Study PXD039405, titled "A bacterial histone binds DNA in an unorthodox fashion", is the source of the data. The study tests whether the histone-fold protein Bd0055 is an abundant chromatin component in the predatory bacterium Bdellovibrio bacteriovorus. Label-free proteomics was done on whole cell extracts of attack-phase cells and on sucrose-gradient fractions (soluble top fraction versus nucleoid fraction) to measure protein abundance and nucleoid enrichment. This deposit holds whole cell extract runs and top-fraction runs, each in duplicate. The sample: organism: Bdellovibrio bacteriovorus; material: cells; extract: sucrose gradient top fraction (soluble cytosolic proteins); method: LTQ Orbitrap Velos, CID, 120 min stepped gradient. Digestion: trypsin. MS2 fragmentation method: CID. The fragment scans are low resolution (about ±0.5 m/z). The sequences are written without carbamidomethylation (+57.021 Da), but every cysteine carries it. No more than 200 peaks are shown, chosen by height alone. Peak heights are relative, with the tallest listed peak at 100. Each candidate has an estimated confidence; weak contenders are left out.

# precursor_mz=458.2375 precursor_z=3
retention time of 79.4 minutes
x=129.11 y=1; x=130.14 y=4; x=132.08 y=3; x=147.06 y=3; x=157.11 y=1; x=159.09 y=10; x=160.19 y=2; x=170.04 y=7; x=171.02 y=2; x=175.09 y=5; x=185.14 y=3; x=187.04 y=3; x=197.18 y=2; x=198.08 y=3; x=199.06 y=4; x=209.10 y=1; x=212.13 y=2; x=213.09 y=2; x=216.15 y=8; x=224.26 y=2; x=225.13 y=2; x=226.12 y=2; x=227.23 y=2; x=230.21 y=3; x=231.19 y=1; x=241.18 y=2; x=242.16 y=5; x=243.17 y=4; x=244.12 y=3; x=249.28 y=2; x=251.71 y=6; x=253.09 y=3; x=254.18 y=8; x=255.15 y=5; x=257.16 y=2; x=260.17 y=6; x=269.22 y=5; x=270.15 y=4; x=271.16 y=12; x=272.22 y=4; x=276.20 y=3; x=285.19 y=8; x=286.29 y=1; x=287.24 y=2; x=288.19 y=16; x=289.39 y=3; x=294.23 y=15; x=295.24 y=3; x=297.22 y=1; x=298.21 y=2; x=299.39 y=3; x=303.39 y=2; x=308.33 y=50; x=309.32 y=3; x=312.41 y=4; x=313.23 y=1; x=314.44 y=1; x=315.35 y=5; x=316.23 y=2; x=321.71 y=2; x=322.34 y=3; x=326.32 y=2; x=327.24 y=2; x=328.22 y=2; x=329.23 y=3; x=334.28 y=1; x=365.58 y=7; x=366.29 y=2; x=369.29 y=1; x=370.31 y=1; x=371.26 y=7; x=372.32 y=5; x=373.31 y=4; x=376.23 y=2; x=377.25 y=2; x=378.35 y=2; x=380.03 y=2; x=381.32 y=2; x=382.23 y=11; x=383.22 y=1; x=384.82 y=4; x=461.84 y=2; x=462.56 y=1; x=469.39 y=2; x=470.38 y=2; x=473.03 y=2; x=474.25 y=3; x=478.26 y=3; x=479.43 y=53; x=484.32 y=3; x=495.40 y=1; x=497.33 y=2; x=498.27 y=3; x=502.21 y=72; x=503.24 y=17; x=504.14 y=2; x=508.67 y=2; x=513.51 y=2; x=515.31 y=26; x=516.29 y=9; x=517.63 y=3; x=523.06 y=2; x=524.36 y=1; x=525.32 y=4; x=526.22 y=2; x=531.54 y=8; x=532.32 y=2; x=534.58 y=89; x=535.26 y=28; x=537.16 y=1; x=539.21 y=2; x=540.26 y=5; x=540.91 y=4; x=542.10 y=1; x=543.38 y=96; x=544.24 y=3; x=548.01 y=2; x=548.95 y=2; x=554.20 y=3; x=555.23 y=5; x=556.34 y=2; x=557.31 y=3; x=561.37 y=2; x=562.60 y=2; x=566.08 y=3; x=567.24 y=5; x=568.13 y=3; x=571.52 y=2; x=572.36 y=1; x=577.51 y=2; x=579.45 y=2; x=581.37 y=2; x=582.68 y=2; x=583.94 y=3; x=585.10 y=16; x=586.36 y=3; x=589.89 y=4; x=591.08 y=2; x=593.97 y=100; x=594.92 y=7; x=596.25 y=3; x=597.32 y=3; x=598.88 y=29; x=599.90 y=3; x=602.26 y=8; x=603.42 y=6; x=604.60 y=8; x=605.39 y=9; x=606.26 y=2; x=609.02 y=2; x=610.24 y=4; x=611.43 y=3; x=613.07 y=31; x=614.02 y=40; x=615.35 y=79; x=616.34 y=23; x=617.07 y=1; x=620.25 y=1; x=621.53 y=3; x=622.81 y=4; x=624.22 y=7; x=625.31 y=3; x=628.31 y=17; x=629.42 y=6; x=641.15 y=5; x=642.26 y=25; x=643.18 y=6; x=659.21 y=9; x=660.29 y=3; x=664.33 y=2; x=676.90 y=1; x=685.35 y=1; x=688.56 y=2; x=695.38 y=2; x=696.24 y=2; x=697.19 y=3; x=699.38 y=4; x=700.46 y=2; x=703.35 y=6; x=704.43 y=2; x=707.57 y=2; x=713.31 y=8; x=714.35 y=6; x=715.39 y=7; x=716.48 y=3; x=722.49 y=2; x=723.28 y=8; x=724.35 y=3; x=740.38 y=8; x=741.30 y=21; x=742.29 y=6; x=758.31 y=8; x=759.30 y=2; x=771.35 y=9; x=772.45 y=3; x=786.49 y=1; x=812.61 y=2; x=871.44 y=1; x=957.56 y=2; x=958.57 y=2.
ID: WTQGEGVIAHFK (confidence 99%)
Modifications: none
Molecular formula: C64H93N17O17
Theoretical neutral mass: 1371.6935 Da
Precursor mass error: -2.1 ppm
Backbone bonds with an ion: 9 of 11
Neutral mass: 1371.691 Da
Order not shown by the fragments: G4-E5, A9-H10
Fragment matches: y_1 = 147.06; imm(W) = 159.09; b_2 = 288.19; y_2 = 294.23; y_5++ = 308.33; y_9++ = 479.43; y_4 = 502.21; y_4 iso1 = 503.24; y_10++ = 543.38; y_11-H2O++ or b_5-NH3 = 585.10; y_11++ = 593.97; b_5 = 602.26; b_11++ = 614.02; y_5 = 615.35; y_5 iso1 = 616.34; b_6-NH3 = 642.26; b_6-NH3 iso1 = 643.18; b_6 = 659.21; b_6 iso1 = 660.29; b_7 = 758.31; b_7 iso1 = 759.30; y_7 = 771.35; y_7 iso1 = 772.45; y_9 = 957.56